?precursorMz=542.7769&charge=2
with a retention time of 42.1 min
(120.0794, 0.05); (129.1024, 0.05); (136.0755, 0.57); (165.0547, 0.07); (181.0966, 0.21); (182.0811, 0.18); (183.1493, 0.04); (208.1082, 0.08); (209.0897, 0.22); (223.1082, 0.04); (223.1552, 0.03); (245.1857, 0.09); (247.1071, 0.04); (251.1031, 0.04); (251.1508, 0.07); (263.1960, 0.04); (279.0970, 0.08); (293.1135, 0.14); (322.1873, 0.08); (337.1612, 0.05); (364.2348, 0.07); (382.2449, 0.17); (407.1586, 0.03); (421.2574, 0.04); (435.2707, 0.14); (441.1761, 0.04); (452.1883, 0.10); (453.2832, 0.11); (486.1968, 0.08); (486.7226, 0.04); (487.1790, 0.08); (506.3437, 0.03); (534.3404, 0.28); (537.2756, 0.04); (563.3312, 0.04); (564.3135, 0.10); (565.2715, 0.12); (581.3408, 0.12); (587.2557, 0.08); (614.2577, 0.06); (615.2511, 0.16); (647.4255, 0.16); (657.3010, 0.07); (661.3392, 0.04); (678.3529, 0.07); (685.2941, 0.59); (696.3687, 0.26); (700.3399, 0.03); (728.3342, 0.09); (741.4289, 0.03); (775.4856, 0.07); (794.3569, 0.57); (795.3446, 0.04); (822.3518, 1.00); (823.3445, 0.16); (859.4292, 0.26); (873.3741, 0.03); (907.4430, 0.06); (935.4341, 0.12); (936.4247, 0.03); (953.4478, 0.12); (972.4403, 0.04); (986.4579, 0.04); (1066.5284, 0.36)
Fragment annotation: 245.1857 = y2 +LL, 382.2449 = y3 +H, 453.2832 = y4 +A, 581.3408 = y5 +Q, 696.3687 = y6 +D, 859.4292 = y7 +Y, 953.4478 = b8, 364.2348 = y3-H2O, 435.2707 = y4-H2O, 564.3135 = y5-NH3, 678.3529 = y6-H2O, 208.1082 = b2-H2O, 209.0897 = b2-NH3, 486.1968 = b4-H2O, 487.1790 = b4-NH3, 614.2577 = b5-H2O, 685.2941 = b6-H2O, 822.3518 = b7-H2O, 823.3445 = b7-NH3, 935.4341 = b8-H2O, 936.4247 = b8-NH3, 223.1552 = internal HL-CO, 251.1031 = internal YD-CO, 251.1508 = internal HL, 279.0970 = internal YD, 322.1873 = internal AHL, 337.1612 = internal QAH, 407.1586 = internal YDQ, 452.1883 = internal DQAH, 136.0755 = imm Y
Possible sequences:
* QPYDQAHLL [confident]
PTMs: none | Error: +4.0 ppm | Bonds covered: 7 of 8 | Protein: Zinc finger protein SNAI1 (SNAI1, O95863) | Residues: 33-41 | Measured neutral mass: 1083.539 Da

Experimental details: Derived from Homo sapiens. Experimental condition: strain: C1R.B*35:01; material: B-lymphoblastoid cells; genotype: transfected with HLA-B*35:01; treatment: uninfected; extract: HLA class I peptides immunopurified with W6/32 antibody; fraction: pool 7. No protease step here; the peptides were measured undigested. The experiment used Q Exactive as its mass spectrometer.